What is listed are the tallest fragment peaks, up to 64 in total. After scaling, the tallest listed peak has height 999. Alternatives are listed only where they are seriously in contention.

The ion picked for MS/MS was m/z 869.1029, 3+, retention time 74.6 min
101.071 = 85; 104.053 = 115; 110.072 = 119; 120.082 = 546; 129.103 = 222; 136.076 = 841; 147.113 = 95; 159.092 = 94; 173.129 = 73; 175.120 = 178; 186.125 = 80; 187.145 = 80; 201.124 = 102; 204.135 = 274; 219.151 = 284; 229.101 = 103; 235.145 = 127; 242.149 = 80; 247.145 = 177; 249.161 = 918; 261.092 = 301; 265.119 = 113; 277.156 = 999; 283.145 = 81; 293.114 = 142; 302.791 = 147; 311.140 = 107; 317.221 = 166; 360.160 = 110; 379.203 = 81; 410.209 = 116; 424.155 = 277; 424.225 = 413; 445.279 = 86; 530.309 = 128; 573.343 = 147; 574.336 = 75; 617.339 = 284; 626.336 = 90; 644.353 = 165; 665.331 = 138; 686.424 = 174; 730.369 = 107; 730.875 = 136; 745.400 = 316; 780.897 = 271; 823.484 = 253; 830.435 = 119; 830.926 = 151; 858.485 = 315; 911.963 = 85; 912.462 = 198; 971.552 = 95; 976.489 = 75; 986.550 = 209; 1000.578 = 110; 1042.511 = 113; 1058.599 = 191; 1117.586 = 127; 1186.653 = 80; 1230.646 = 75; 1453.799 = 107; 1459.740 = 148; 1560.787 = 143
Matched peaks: 147.11 y1 +K; 204.14 y2 +G; 317.22 y3 +L; 445.28 y4 +Q; 573.34 y5 +Q; 686.42 y6 +I; 823.48 y7 +H; 986.55 y8 +Y; 1117.59 y9 +M; 1459.74 y13; 730.37 y13^2; 1560.79 y14 +T; 780.90 y14^2; 830.44 y15^2 +V; 911.96 y16^2 +Y; 976.49 y17^2 +E; 277.16 b2 +LY; 424.23 b3 +F; 129.10 y1-18; 186.13 y2-18; 249.16 a2; 173.13 internal VT-28; 201.12 internal VT; 219.15 internal FV-28; 242.15 internal IQ; 247.15 internal FV; 261.09 internal ME; 265.12 internal EY-28; 283.15 internal YF-28; 293.11 internal EY; 311.14 internal YF; 360.16 internal VME; 410.21 internal YFV; 424.16 internal MEY; 101.07 Imm-Q; 104.05 Imm-M; 110.07 Imm-H; 120.08 Imm-F; 136.08 Imm-Y; 730.88 y13^2+i
What it could be:
1) LYFVMEYVTGGDLMYHIQQLGK (0.99)
Calculated monoisotopic mass: 2604.2757 Da
Precursor error: +4.3 ppm
Explained intensity: 72%
Cleavages seen: 16 of 21
Organism: Mus musculus
Order taken from the database: L1-Y2, V4-M5, G10-L13

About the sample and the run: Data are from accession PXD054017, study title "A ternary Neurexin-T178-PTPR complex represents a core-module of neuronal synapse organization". The study covers Mus musculus and Rattus norvegicus. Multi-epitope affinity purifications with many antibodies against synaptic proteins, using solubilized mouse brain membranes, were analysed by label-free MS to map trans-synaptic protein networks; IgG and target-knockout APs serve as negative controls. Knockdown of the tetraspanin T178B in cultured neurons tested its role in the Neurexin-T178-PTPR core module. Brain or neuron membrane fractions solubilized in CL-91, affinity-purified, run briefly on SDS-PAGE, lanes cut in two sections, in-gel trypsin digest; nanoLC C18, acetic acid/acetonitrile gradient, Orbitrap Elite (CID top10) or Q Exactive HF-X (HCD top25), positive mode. The proteins were cleaved with trypsin. Fragmentation mode: HCD.